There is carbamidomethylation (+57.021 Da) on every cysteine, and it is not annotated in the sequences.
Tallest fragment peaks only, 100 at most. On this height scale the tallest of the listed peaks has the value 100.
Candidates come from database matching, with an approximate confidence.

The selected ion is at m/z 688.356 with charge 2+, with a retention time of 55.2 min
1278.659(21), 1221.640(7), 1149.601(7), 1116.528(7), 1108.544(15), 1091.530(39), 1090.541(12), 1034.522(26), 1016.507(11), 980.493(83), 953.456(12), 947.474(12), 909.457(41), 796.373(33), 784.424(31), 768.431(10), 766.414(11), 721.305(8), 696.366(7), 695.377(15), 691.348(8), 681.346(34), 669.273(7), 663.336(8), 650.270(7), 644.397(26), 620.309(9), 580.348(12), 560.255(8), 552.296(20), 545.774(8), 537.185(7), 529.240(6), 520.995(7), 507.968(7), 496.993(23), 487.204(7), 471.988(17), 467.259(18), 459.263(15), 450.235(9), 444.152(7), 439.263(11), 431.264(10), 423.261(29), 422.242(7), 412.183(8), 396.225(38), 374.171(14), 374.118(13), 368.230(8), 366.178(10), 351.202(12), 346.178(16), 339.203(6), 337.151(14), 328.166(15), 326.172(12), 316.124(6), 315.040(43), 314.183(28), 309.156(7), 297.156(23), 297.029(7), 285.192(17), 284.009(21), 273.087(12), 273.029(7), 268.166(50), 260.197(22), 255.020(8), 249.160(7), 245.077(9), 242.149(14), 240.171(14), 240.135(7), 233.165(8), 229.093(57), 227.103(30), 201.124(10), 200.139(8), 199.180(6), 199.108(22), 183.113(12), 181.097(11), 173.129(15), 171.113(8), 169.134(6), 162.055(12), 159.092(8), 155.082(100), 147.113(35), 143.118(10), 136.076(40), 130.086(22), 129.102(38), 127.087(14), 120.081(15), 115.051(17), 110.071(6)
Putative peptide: PGLQALDEEYLK (99%)
Intensity explained: 50%
Protein match: Tyrosine--tRNA ligase, cytoplasmic (YARS1, P54577)
Order not shown by the fragments: none
Peak annotations: a2 at 127.09, y1-H2O at 129.10, y1-NH3 at 130.09, immonium Y at 136.08, int. GL-CO at 143.12, y1 at 147.11, b2 at 155.08, int. GL at 171.11, a3 at 240.17, int. LQ at 242.15, int. DE at 245.08, y2 at 260.20, b3 at 268.17, a4 at 368.23, int. DEE at 374.12, b4 at 396.23, y3 at 423.26, a5 at 439.26, b5-NH3 at 450.24, b5 at 467.26, int. LDEE at 487.20, int. DEEY at 537.19, y9-H2O++ at 545.77, b6 at 580.35, y5-H2O at 663.34, y5 at 681.35, b7 at 695.38, y6 at 796.37, y7 at 909.46, b9 at 953.46, y8 at 980.49, y9-H2O at 1090.54, y9-NH3 at 1091.53, y9 at 1108.54, b10 at 1116.53, y10 at 1221.64, y11 at 1278.66

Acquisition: The sample was sourced from Homo sapiens. Fragmentation technique: HCD.